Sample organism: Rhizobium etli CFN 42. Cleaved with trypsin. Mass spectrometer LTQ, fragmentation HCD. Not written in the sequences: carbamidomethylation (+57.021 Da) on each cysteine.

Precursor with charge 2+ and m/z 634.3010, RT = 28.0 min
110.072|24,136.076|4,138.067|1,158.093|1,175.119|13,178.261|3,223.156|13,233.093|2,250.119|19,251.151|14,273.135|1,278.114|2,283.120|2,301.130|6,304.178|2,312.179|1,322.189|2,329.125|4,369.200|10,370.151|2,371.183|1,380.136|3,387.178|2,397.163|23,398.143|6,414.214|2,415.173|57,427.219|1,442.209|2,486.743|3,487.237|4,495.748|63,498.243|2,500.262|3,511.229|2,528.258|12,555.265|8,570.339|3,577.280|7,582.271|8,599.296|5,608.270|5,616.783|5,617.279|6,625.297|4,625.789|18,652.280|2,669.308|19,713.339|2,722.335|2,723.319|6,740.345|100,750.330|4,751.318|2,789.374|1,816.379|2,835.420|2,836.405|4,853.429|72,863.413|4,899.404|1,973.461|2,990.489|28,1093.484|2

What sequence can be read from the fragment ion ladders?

Precursor: m/z 634.3010; charge: 2+; neutral mass: 1266.587 Da.

y series (read from the C-terminus; start 19.018, water plus a proton):
y1 175.119: +156.101 = R
y2 312.179: +137.060 = H
y3 369.200: +57.021 = G
y4 498.243: +129.043 = E
y5 555.265: +57.022 = G
y6 669.308: +114.043 = N
y7 740.345: +71.037 = A
y8 853.429: +113.084 = L/I
y9 990.489: +137.060 = H
Final y -> MH+: 277.11 = a gap, perhaps N + Y

The b ions, taken from the N-terminus, build up from a proton (1.007):
b2 278.114: +277.107 = a gap, perhaps N + Y
b3 415.173: +137.059 = H
b4 528.258: +113.085 = L/I
b5 599.296: +71.038 = A
b6 713.339: +114.043 = N
b 899.404: +186.065 = a gap, perhaps W, or A + D, or E + G
b 1093.484: +194.080 = a gap, perhaps G + H
Remaining mass between the last b ion and MH+ - H2O: 156.10 = R

The steps fix [277.107 Da]HLANGEGHR, where a mass stands for residues that they leave open. Mass does not tell L from I, so L stands for either.

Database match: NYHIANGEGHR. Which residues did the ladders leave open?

277.107 Da is NY, whose residues add up to 277.106.
The peptide's calculated mass is 1266.585 Da.

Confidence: 99%
Identified fragments: y7 at 740.345 | y8 at 853.429 | y9^2+ at 495.748 | b3 at 415.173 | y9 at 990.489 | immonium H at 110.072 | b3-H2O at 397.163 | y6 at 669.308 | a2 at 250.119 | precursor-NH3^2+ at 625.789 | int. HI at 251.151 | int. HI-CO at 223.156 | y1 at 175.119 | b4 at 528.258 | y3 at 369.200 | y5 at 555.265 | b5-NH3 at 582.271 | y10^2+ at 577.280 | b3-NH3 at 398.143 | y7-NH3 at 723.319 | int. YH at 301.130 | b5 at 599.296 | immonium Y at 136.076 | y9-NH3^2+ at 487.237 | y8-NH3 at 836.405 | precursor-H2O^2+ at 625.297 | a4 at 500.262 | y9-H2O^2+ at 486.743 | y7-H2O at 722.335 | b2 at 278.114 | int. YHI at 414.214 | b4-NH3 at 511.229 | y9-NH3 at 973.461 | int. HIA at 322.189 | y6-NH3 at 652.280 | y8-H2O at 835.420 | b6 at 713.339 | y4 at 498.243 | b10 at 1093.484 | a3 at 387.178 | y2 at 312.179 | y8^2+ at 427.219 | y1-NH3 at 158.093 | int. YH-CO at 273.135 | b8 at 899.404